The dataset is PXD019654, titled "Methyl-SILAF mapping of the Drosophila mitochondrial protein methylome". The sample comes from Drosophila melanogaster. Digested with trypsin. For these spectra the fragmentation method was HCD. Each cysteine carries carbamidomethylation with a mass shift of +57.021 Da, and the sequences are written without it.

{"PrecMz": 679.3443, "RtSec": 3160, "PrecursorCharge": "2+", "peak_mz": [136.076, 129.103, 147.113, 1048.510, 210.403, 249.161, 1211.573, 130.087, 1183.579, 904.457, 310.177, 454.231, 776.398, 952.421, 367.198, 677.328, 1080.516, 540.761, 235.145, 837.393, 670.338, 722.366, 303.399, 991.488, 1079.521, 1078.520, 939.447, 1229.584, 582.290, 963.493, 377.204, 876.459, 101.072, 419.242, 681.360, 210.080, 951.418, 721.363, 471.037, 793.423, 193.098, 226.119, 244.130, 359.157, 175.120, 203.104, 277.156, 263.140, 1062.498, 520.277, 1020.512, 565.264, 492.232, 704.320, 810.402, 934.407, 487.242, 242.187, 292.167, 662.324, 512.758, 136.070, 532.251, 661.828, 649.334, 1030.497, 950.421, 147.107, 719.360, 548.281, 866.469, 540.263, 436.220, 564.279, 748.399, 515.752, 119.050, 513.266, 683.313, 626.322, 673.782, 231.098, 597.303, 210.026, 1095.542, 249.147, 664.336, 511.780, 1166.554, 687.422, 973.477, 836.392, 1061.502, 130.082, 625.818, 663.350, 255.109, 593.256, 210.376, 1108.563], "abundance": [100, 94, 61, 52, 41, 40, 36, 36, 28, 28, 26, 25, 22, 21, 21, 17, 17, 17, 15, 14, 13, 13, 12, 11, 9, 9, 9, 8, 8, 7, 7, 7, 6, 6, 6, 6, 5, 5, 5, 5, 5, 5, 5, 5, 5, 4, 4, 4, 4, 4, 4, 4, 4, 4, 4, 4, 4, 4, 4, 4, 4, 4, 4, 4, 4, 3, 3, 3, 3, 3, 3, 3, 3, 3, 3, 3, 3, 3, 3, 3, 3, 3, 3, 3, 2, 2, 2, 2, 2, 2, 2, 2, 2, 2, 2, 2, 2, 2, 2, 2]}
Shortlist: {"YVREEVQSGYK": 0.99}
Matched intensity: 67%; Organism: Drosophila melanogaster; Precursor neutral mass: 1356.674 Da
Ions assigned: Q immonium = 101.07; y1-H2O = 129.10; y1-NH3 = 130.09; Y immonium = 136.08; y1 = 147.11; a2 = 235.15; b2 = 263.14; y2-H2O = 292.17; y2 = 310.18; y3 = 367.20; b3 = 419.24; y4-H2O = 436.22; y4 = 454.23; b8-H2O²⁺ = 487.24; b9-H2O²⁺ = 515.75; b4 = 548.28; y5-H2O = 564.28; y5-NH3 = 565.26; y5 = 582.29; a5 = 649.33; y6-H2O = 663.35; y6-NH3 = 664.34; precursor-H2O²⁺ = 670.34; b5 = 677.33; y6 = 681.36; a6 = 748.40; b6 = 776.40; y7 = 810.40; a7 = 876.46; b7 = 904.46; y8 = 939.45; a8 = 963.49; b8-H2O = 973.48; b8 = 991.49; a9 = 1020.51; b9-H2O = 1030.50; b9 = 1048.51; y9-NH3 = 1078.52; y9-NH3+i = 1079.52; y9 = 1095.54; a10 = 1183.58; b10 = 1211.57